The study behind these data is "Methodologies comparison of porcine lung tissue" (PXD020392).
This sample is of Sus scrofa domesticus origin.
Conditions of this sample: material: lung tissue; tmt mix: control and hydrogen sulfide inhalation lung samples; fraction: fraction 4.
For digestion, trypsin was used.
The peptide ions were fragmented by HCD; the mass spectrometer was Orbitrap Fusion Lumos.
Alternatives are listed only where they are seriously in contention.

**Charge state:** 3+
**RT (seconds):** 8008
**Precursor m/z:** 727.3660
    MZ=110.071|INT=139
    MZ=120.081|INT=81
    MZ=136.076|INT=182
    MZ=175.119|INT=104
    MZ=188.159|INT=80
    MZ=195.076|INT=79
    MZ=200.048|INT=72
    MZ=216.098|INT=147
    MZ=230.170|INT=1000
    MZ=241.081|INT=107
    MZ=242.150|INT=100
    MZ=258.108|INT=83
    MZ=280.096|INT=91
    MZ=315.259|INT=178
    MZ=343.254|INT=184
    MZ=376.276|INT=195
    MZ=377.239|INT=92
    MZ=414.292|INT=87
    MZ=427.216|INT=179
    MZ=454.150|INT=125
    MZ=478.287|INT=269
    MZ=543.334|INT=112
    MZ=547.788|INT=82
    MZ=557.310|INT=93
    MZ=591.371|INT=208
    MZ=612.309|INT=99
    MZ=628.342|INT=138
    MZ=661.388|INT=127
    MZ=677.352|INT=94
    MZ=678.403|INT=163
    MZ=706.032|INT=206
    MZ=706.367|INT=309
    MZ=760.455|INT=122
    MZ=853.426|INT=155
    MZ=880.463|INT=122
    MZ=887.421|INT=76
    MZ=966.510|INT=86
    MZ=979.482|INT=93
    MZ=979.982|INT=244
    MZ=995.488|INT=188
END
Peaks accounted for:
110.071 immonium H
230.170 tag ion
258.108 y2-H2O
315.259 a1
343.254 b1
427.216 b5 2+
547.788 b7 2+
612.309 b8 2+
706.367 b4-H2O
853.426 b5
880.463 b13-NH3 2+
966.510 b6
Candidate: [TMT6plex]-LHDEEIQELQAQIQEQ 50%